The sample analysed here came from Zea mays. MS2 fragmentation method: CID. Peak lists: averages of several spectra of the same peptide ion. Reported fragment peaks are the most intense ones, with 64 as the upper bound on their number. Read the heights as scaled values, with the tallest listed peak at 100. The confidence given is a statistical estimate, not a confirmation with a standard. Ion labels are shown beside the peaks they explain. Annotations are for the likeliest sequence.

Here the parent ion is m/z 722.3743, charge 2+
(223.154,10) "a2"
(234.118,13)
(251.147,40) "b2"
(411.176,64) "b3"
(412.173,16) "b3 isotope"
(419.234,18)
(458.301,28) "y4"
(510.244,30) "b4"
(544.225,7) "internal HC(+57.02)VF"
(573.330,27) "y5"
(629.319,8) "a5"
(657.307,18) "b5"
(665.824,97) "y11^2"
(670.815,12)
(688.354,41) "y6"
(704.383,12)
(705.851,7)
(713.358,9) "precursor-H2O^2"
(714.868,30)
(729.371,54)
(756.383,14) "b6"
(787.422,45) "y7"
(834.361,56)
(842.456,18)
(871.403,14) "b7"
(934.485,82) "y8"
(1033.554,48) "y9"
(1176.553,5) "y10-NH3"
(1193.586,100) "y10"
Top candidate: LHC(+57.02)VFVDN(+0.98)GLLR (very strong, 99%)
Molecular formula: C64H102N18O18S | Calculated mass: 1442.7340 Da | Matched intensity: 76% | Bond coverage: 8 of 11 | Stretches of unproven order: G9-R12